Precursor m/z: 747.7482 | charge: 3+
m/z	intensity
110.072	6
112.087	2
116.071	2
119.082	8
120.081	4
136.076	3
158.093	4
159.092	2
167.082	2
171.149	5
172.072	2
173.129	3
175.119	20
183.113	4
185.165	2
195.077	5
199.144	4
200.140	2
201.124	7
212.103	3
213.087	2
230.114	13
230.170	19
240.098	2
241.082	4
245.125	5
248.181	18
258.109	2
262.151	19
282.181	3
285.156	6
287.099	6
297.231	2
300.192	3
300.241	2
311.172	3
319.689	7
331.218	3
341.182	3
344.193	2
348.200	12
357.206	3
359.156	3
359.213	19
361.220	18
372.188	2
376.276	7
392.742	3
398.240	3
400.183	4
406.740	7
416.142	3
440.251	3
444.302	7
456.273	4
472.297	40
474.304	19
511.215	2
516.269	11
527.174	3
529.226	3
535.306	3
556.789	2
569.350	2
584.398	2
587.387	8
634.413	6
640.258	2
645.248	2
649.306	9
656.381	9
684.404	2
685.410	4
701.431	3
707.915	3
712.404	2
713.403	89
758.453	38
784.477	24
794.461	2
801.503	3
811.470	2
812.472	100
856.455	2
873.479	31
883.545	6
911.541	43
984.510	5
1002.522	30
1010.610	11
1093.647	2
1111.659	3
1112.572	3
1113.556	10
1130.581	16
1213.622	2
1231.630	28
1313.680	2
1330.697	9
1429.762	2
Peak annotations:
112.087 Imm-R-NH3
158.093 y1-NH3
171.149 int(VV-CO)
172.072 int(GN)
173.129 int(VT-CO)
175.119 y1
183.113 int(VT-H2O)
199.144 int(VV)
201.124 int(VT)
212.103 int(TQ-H2O)
230.114 int(TQ)
230.170 whole tag
240.098 int(QE-H2O)
245.125 y2-NH3
258.109 int(QE)
262.151 y2
282.181 int(VVT-H2O)
285.156 int(GNI)
287.099 int(DGN)
300.192 int(VVT)
331.218 a1
341.182 int(PSGV)
344.193 y3-NH3
359.156 int(TQE)
359.213 b1
361.220 y3
398.240 int(GNII)
400.183 int(DGNI)
416.142 int(EDGN)
440.251 int(PSGVV)
444.302 a2
472.297 b2
474.304 y4
556.789 y10-H2O 2+
569.350 b3
587.387 y5
656.381 b4
684.404 y6-NH3
685.410 a5
701.431 y6
713.403 b5
758.453 y7
784.477 a6
794.461 b6-H2O
812.472 b6
856.455 y8-NH3
873.479 y8
883.545 a7
911.541 b7
984.510 y9-H2O
1002.522 y9
1010.610 b8
1093.647 b9-H2O
1111.659 b9
1112.572 y10-H2O
1113.556 y10-NH3
1130.581 y10
1213.622 y11-H2O
1231.630 y11
1313.680 y12-NH3
1330.697 y12
1429.762 y13
Proposed peptide: (tmt)-ELPSGVVVTQEDGNIIVSR (99%)
Mods: a TMT 6/10/11-plex tag on the N-terminus
Formula: C94[13C]4H166N25[15N]O33
Monoisotopic mass: 2240.2215 Da
Mass error: +0.6 ppm
Matched intensity: 82%
Bond coverage: 18 of 18
From protein: Large ribosomal subunit protein uL6 (rplF, Q31L21)
Protein positions: 36-54
Species: Synechococcus elongatus
Residues the ladder does not order: none

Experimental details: Source species: Synechococcus elongatus PCC 7942 = FACHB-805. Experimental condition: strain: PCC 7942; method: TMT labelling, nanoLC-MS/MS Q Exactive HF-X, HCD DDA; mixed conditions: uninduced, 2 h induced, 4 h induced degron system (3 replicates each). The protein sample was treated with trypsin for digestion.